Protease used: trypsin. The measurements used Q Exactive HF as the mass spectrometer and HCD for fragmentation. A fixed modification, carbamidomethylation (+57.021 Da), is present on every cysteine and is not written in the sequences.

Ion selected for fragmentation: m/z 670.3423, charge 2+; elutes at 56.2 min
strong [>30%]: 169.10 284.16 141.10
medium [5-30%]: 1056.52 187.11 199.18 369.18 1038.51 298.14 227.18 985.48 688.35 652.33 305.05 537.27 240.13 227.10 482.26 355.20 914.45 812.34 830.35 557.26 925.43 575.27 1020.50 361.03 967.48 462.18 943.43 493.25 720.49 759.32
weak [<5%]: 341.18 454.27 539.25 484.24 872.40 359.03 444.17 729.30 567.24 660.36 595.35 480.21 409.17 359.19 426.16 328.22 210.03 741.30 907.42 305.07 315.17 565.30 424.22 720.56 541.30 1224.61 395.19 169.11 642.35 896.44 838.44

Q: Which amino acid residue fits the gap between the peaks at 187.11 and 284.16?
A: That is a gap of 97.05, so it matches proline (P) (residue mass 97.05).

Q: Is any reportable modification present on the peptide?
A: No, there is none to report.

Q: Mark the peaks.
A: y(2)-H2O 169.10, y(2) 187.11, a(2) 199.18, EP internal 227.10, b(2) 227.18, AAP internal 240.13, y(3) 284.16, PEA internal 298.14, b(3) 328.22, y(4) 355.20, LTGS internal 359.19, PEAA internal 369.18, b(5)-H2O 454.27, y(6)-H2O 537.27, b(6)-H2O 541.30, y(7) 652.33, a(7) 660.36, b(7) 688.35, b(9)-H2O 896.44, b(9) 914.45, b(10)-H2O 967.48, b(10) 985.48, b(11)-H2O 1038.51, b(11) 1056.52, b(13) 1224.61

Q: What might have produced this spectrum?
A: {"ILTGSSEPEAAPAP": 0.99}

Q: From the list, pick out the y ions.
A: y2, y3, y4 and y7.